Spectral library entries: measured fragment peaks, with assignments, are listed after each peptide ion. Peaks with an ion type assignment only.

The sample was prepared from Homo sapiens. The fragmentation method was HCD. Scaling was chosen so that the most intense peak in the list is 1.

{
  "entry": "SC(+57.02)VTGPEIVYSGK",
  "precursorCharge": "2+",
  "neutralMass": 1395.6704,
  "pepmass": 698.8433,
  "Mz": [129.102,130.086,136.076,147.113,187.107,201.123,204.134,220.075,230.059,243.134,248.070,256.129,347.137,430.181,454.231,536.272,553.301,666.382,689.836,892.475,949.502,1050.551,1149.610],
  "intensity": [0.231,0.064,0.164,0.218,0.057,0.068,0.084,0.144,0.076,0.042,1.000,0.472,0.150,0.044,0.261,0.042,0.261,0.055,0.065,0.299,0.503,0.702,0.304],
  "annotation": ["y1-18","y1-17","Imm-Y","y1","y2-17","int VT","y2","a2","b2-18","int EI","b2","int TGP","b3","b4-18","y4","y5-17","y5","y6","prec-18^2","y8","y9","y10","y11"]
}
Confidence: 0.99

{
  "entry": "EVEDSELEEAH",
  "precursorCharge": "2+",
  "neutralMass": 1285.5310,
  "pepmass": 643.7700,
  "Mz": [110.072,156.077,201.124,211.109,227.067,227.115,229.118,245.077,338.147,340.152,356.156,455.179,467.190,485.201,542.216,598.287,727.324,796.357,814.359,929.386,1058.434],
  "intensity": [0.213,0.579,1.000,0.601,0.121,0.235,0.256,0.250,0.211,0.259,0.240,0.487,0.213,0.502,0.137,0.820,0.200,0.184,0.773,0.598,0.554],
  "annotation": ["Imm-H","y1","a2","b2-18","int ED-18","y2","b2","int ED","y3-18","b3-18","y3","b4-18","y4-18","y4","b5-18","y5","y6","y7-18","y7","y8","y9"]
}
Confidence: 0.90

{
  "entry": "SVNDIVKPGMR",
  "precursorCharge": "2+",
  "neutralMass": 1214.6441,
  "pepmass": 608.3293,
  "Mz": [155.083,158.094,159.114,175.121,187.109,201.124,202.084,228.172,229.121,230.079,286.126,301.153,306.161,343.164,363.183,398.171,399.152,400.747,416.180,442.233,443.213,460.237,501.272,511.255,515.287,529.265,588.332,599.822,670.370,687.404,800.487,915.512,1012.531,1029.556],
  "intensity": [0.018,0.020,0.956,0.144,0.481,0.029,0.026,0.022,0.020,0.248,0.019,0.095,0.020,0.207,0.019,0.072,0.017,0.032,0.504,0.082,0.078,1.000,0.119,0.078,0.147,0.103,0.530,0.027,0.023,0.907,0.316,0.269,0.081,0.439],
  "annotation": ["int PG","y1-17","a2","y1","b2","int DI-28","int ND-28","int VK","int DI","int ND","int PGM","b3","y2","int NDI","y3","b4-18","b4-17","y7^2","b4","int VNDI","y4-17","y4","a5","b5-18","y9^2","b5","y5","prec-17^2","y6-17","y6","y7","y8","y9-17","y9"]
}
Confidence: 0.99